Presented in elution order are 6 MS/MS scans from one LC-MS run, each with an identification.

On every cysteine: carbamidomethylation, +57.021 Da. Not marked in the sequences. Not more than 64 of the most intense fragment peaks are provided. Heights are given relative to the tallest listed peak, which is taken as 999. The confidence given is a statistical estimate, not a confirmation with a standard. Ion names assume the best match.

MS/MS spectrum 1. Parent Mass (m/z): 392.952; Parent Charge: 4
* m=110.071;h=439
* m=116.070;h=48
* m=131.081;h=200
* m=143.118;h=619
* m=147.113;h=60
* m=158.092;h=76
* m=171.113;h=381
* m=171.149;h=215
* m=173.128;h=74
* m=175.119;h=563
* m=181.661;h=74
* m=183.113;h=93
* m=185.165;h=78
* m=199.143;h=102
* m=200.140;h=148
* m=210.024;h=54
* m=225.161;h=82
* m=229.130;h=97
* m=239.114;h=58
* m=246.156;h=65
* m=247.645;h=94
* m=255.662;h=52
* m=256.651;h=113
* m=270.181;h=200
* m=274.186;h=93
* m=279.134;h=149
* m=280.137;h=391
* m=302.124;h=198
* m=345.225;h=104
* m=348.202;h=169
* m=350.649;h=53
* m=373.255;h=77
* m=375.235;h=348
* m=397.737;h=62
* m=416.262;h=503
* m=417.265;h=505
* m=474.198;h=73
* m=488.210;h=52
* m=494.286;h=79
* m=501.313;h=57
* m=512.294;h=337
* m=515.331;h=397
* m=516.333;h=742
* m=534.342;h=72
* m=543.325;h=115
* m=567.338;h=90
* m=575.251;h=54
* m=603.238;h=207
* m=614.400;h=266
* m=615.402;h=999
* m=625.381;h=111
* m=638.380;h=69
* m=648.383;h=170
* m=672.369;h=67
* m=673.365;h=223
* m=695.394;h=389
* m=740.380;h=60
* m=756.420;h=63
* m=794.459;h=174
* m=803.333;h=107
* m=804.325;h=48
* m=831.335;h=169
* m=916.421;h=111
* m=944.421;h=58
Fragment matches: 110.071 imm. H, 158.092 y1-NH3, 175.119 y1, 247.645 y4-H2O 2+, 256.651 y4 2+, 274.186 y2, 375.235 y3, 494.286 y4-H2O, 512.294 y4, 625.381 y5, 756.420 y6, 916.421 a8, 944.421 b8
Best candidate: IDSDREPMIHTVR
Confidence: 0.99
Other contenders: none
Modifications: none
Calculated mass: 1567.7777 Da
From protein: Transcriptional regulatory protein TrcR (trcR, L7N689)
Neutral mass: 1567.779 Da
Order taken from the database: I1-P7
Apparently also in the isolation window: AVVVAVAR (2+), giving 171.113 b2, 246.156 y2, 270.181 b3, 345.225 y3, 416.262 y4, 515.331 y5, 614.400 y6

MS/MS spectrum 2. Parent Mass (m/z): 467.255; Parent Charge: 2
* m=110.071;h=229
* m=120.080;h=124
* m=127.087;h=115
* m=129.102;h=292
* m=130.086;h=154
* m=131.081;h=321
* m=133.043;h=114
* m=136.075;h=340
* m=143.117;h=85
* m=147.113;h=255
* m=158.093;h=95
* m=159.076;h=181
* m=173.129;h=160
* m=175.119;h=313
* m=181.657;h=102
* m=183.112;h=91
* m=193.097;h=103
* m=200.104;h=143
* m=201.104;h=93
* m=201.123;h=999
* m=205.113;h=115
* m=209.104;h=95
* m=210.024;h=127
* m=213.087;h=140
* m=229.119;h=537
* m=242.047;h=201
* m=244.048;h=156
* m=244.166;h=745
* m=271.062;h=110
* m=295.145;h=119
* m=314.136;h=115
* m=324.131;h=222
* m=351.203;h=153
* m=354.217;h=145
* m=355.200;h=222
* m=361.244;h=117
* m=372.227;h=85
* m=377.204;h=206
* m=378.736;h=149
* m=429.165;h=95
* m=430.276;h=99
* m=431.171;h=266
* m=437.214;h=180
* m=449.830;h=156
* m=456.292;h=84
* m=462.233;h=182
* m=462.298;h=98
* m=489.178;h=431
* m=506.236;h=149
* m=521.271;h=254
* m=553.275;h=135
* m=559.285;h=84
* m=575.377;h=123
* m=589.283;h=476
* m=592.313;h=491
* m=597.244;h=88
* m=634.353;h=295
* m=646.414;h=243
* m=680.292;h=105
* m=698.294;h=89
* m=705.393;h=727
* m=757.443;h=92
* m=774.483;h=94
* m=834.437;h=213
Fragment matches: 129.102 y1-H2O, 130.086 y1-NH3, 136.075 imm. Y, 147.113 y1, 201.123 a2, 229.119 b2, 244.166 y2, 354.217 y3-H2O, 355.200 y3-NH3, 372.227 y3, 462.233 int LGYQ, 592.313 y5, 705.393 y6, 834.437 y7
Best candidate: VELGYQPK
Confidence: 0.99
Other contenders: none
Modifications: none
Calculated mass: 932.4967 Da
From protein: Uncharacterized protein Rv0501 (Rv0501, P9WKT3)
Neutral mass: 932.495 Da
Order taken from the database: G4-Y5

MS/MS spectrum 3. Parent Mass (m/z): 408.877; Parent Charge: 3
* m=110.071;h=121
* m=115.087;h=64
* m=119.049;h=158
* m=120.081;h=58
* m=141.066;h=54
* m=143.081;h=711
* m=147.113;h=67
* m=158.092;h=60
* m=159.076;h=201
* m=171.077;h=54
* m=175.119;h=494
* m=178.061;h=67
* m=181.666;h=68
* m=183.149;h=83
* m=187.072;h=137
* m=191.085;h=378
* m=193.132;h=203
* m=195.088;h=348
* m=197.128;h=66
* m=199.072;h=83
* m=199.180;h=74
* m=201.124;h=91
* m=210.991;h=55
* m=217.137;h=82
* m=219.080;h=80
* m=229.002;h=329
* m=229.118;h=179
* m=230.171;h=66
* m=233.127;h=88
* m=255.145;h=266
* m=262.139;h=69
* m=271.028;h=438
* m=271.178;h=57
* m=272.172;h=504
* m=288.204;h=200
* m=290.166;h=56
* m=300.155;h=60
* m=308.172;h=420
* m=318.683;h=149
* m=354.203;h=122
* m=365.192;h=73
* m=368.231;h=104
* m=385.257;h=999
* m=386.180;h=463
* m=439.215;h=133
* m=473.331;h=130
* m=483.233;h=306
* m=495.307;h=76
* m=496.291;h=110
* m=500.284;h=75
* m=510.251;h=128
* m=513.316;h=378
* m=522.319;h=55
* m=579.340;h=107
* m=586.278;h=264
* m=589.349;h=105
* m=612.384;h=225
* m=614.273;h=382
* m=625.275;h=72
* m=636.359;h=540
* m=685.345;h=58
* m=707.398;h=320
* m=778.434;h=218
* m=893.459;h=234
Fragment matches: 110.071 imm. H, 158.092 y1-NH3, 175.119 y1, 191.085 a2, 219.080 b2, 255.145 y2-NH3, 272.172 y2, 300.155 int IDA, 308.172 int GLH, 318.683 y6 2+, 354.203 y7 2+, 365.192 int GGLH, 522.319 y4, 579.340 y5, 636.359 y6, 707.398 y7, 778.434 y8, 893.459 y9
Best candidate: SMIDAAGGLHPR
Confidence: 0.95
Other contenders: SMIDAAGGHLPR, probability 0.05
Modifications: none
Calculated mass: 1223.6081 Da
From protein: Uncharacterized protein Rv3766 (Rv3766, O69731)
Neutral mass: 1223.609 Da
Order taken from the database: S1-M2, L9-H10
Apparently also in the isolation window: RNDPMVQIPR (3+), giving 385.257 y3, 386.180 b3, 483.233 b4, 513.316 y4, 612.384 y5, 614.273 b5

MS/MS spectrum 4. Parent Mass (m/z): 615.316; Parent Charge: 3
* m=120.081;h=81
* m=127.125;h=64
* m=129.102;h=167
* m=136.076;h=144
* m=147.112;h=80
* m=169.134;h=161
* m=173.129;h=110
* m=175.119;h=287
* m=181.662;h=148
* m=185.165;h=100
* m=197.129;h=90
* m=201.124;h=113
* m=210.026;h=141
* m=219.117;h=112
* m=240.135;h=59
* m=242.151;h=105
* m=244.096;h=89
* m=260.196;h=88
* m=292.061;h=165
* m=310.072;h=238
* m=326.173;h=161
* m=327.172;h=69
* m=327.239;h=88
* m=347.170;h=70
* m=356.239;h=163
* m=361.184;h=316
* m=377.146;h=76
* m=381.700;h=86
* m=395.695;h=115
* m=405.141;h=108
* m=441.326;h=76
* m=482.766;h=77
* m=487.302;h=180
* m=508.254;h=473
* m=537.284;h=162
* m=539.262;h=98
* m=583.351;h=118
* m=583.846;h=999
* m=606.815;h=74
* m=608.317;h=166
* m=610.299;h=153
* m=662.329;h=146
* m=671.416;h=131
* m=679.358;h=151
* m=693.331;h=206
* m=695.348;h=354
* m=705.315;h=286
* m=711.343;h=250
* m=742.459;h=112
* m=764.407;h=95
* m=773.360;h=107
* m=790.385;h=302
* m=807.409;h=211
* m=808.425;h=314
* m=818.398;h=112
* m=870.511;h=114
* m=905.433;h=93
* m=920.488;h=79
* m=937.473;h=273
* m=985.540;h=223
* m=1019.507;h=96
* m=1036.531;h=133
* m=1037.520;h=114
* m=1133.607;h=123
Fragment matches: 136.076 imm. Y, 175.119 y1, 326.173 int PVE, 347.170 b8-H2O 2+, 395.695 b9-H2O 2+, 537.284 y4, 539.262 b6, 608.317 y5, 610.299 b7, 693.331 b8-H2O, 695.348 y6, 711.343 b8, 790.385 b9-H2O, 808.425 y7, 937.473 y8, 1019.507 y9-NH3, 1036.531 y9, 1133.607 y10
Best candidate: HATTAGATPVELSAAYQR
Confidence: 0.99
Other contenders: none
Modifications: none
Calculated mass: 1842.9224 Da
From protein: DegV domain-containing protein Rv2417c (Rv2417c, P9WP05)
Neutral mass: 1842.926 Da
Order taken from the database: H1-G6, A15-Q17

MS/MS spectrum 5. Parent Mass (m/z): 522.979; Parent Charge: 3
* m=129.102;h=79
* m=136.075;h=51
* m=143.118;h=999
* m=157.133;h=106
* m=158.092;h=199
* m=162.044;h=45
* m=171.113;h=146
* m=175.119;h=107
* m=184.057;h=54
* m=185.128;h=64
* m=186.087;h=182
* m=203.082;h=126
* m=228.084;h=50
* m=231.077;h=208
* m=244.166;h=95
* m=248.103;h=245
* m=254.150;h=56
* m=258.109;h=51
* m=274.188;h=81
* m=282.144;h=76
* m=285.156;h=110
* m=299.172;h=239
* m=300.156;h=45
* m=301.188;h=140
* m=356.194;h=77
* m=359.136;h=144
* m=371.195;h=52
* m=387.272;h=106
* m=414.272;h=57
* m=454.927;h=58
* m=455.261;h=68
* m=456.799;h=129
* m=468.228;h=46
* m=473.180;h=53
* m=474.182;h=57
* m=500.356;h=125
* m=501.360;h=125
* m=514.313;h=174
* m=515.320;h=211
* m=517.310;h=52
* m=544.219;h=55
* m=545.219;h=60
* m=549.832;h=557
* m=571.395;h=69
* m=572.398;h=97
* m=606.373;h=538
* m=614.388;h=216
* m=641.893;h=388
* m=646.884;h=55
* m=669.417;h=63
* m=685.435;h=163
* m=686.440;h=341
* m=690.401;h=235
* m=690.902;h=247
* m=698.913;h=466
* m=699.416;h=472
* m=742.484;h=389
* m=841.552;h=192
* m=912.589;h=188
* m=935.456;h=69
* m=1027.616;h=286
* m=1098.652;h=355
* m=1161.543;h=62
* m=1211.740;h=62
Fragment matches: 129.102 y1-H2O, 143.118 a2, 157.133 int AL-CO, 158.092 int NA-CO, 171.113 b2, 185.128 int AL, 186.087 int NA, 244.166 y2, 258.109 int ADA, 285.156 b3, 299.172 int LNA, 300.156 int LAD, 301.188 y3, 356.194 b4, 371.195 int ALAD, 414.272 y4, 456.799 y9 2+, 514.313 y10 2+, 515.320 y5, 517.310 precursor-NH3 3+, 549.832 y11 2+, 606.373 y12 2+, 614.388 y6, 641.893 y13 2+, 690.401 y14-NH3 2+, 690.902 y14-NH3 2+ 13C, 698.913 y14 2+, 699.416 y14 2+ 13C, 742.484 y7, 841.552 y8, 912.589 y9, 1027.616 y10, 1098.652 y11, 1211.740 y12
Best candidate: GLNALADAVKVTLGPK
Confidence: 0.99
Other contenders: none
Modifications: none
Calculated mass: 1565.9141 Da
From protein: Chaperonin GroEL 2 (groEL2, P9WPE7)
Neutral mass: 1565.915 Da
Order taken from the database: G1-L2, P15-K16

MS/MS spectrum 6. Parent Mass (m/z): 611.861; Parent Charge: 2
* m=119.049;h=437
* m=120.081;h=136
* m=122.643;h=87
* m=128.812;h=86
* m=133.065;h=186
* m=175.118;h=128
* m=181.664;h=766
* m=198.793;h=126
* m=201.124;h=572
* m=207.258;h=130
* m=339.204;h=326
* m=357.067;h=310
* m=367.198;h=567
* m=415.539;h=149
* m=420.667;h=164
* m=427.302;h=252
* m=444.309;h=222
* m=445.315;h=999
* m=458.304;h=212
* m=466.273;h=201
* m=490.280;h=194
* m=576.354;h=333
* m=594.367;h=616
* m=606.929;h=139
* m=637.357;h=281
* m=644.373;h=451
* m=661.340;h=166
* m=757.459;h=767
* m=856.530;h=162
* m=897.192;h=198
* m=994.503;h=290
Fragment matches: 175.118 y1, 339.204 a4, 367.198 b4, 458.304 y4, 466.273 b5, 644.373 y6, 757.459 y7, 856.530 y8
Best candidate: [-17.0265]-QAALVLADALVR
Confidence: 0.90
Other contenders: none
Modifications: cyclisation to pyroglutamate on the N-terminus
Calculated mass: 1221.7081 Da
From protein: Biotin-dependent 3-methylcrotonyl-coenzyme A carboxylase alpha1 subunit (accA2, P71538)
Neutral mass: 1221.707 Da
Order taken from the database: Q1-L4, A7-D8, A9-V11

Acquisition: The origin of the sample is Mycobacterium tuberculosis H37Rv. The peptides result from digestion with trypsin. Instrument = Orbitrap Eclipse.